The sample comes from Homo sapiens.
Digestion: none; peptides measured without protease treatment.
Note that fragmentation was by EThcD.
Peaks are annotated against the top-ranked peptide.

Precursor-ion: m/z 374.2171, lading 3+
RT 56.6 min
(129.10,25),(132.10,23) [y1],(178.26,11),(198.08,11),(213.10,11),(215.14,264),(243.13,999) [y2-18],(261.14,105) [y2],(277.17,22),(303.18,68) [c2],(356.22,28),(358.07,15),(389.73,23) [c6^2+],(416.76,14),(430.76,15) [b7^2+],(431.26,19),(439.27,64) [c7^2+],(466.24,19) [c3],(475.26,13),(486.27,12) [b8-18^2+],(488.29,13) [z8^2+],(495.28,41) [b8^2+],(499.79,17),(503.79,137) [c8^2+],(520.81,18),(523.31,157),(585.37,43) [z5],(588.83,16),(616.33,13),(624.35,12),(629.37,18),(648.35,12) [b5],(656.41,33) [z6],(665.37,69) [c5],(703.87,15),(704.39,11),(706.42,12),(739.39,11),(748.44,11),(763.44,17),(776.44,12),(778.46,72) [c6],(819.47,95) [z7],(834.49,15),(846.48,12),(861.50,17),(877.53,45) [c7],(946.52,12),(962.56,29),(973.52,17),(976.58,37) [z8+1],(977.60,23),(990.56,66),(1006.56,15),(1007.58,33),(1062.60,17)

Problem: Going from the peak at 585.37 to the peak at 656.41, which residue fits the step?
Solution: That is a gap of 71.04, so it matches alanine (A) (residue mass 71.04).

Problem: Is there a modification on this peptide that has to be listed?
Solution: The answer is no.

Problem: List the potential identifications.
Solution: {"ERYAKIVEI": "99%"}